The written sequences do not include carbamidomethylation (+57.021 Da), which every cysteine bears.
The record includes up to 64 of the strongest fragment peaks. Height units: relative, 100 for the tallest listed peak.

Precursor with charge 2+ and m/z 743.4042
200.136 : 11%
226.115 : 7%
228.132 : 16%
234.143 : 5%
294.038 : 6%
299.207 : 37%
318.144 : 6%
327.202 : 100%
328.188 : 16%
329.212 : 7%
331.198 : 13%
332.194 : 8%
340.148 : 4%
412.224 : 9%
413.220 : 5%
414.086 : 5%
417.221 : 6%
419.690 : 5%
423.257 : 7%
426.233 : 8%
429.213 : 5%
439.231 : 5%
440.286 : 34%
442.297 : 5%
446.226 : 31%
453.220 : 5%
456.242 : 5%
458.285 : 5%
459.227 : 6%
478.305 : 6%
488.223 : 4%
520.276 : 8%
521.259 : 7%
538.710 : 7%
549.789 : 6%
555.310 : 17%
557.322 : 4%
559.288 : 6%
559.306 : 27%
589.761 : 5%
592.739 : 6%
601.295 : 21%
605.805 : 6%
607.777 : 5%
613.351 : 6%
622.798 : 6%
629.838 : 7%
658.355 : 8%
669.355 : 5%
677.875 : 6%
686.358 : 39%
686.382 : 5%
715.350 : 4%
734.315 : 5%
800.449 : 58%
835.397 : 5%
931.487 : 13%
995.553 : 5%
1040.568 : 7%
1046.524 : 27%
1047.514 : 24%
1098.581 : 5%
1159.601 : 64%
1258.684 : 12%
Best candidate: NLVLDMIQLDPSK [99%]
Mods: none
Chemical formula: C65H112N16O21S
Share of listed intensity explained: 69%
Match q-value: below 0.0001
Organism: Saccharomyces cerevisiae
Measured neutral mass: 1484.794 Da
Residues the ladder does not order: I7-Q8, S12-K13
Ion assignments: 200.136 [a2]; 228.132 [b2]; 234.143 [y2]; 299.207 [a3]; 327.202 [b3]; 328.188 [int VLD]; 331.198 [y3]; 423.257 [b4-NH3]; 440.286 [b4]; 446.226 [y4]; 459.227 [int VLDM]; 555.310 [b5]; 559.306 [y5]; 629.838 [y11++]; 658.355 [a6]; 669.355 [y6-H2O]; 677.875 [y12-NH3++]; 686.358 [b6]; 686.382 [y12++]; 800.449 [y7]; 931.487 [y8]; 1040.568 [b9]; 1046.524 [y9]; 1159.601 [y10]; 1258.684 [y11]

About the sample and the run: Organism(s): Saccharomyces cerevisiae. Recorded for this sample: strain: BY4741; material: isolated vacuoles; genotype: wild type; time: stationary phase. Digestion enzyme: trypsin. Data acquired on timsTOF Pro.